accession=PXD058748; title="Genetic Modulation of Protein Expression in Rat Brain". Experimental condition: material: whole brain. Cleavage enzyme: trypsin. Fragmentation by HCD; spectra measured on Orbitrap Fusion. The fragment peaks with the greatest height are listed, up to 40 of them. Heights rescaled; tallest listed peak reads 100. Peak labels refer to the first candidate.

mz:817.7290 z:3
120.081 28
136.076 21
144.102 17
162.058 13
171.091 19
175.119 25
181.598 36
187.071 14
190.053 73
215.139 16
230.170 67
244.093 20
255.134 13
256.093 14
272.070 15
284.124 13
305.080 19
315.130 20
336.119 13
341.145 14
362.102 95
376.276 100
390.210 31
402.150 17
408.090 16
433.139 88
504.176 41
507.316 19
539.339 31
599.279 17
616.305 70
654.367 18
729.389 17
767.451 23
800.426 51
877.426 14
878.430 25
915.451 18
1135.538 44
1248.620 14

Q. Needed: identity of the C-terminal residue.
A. The residue is arginine (R).

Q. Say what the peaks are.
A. {"175.119": "y1 +R", "390.210": "y4 +GAS", "616.305": "y6 +PE", "729.389": "y7 +L", "800.426": "y8 +A", "915.451": "y9 +D", "1135.538": "y11 +GY", "1248.620": "y12 +L", "190.053": "b1 +[Acetyl]-M[Oxidation]", "305.080": "b2 +D", "362.102": "b3 +G", "433.139": "b4 +A", "504.176": "b5 +A", "599.279": "y6-NH3", "162.058": "a1", "187.071": "DA internal", "215.139": "LT internal", "244.093": "DGA internal", "284.124": "PEG internal", "315.130": "DGAA internal", "336.119": "GYD internal", "136.076": "immonium Y"}

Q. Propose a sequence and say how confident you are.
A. [Acetyl]-M[Oxidation]DGAAVASDLLTLGYDALPEGASR [99%]